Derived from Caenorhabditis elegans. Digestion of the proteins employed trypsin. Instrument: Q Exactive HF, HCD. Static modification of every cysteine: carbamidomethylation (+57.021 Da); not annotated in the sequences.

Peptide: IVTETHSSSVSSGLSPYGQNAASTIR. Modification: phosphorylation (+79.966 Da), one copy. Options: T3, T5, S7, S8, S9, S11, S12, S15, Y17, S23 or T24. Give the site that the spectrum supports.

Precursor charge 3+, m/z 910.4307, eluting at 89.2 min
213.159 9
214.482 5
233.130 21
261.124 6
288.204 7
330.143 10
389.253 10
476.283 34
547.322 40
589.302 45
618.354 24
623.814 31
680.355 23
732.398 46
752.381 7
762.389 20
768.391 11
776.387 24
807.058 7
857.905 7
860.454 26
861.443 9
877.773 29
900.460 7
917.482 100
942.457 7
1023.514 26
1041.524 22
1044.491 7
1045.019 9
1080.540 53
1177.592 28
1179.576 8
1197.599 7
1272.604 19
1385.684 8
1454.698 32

y11^2+ at 589.302, y10 at 1080.540 and y11 at 1177.592 can be matched with the modification on S15, but not with it on Y17. Take b13 at 1272.604 and b14 at 1385.684: this evidence fits S15 and not S12. Putting the modification on S15 matches b13 at 1272.604 and b14 at 1385.684; putting it on S11 does not. The site is S15: IVTETHSSSVSSGLS[Phospho]PYGQNAASTIR.

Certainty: almost certain
Assignments: 288.204 -> y2, 389.253 -> y3, 476.283 -> y4, 547.322 -> y5, 618.354 -> y6, 732.398 -> y7, 860.454 -> y8, 917.482 -> y9, 1080.540 -> y10, 1177.592 -> y11, 589.302 -> y11^2+, 213.159 -> b2, 768.391 -> b7, 942.457 -> b9, 1041.524 -> b10, 1272.604 -> b13, 1385.684 -> b14, 900.460 -> y9-NH3, 623.814 -> y12-H3PO4^2+, 680.355 -> y13-H3PO4^2+, 752.381 -> y15-H3PO4^2+, 1044.491 -> y21-H3PO4^2+, 1023.514 -> b10-H2O, 1454.698 -> b15-H3PO4, 776.387 -> b16-H3PO4^2+, 857.905 -> b17-H3PO4^2+, 877.773 -> p-H3PO4^3+, 233.130 -> internal PY-CO, 261.124 -> internal PY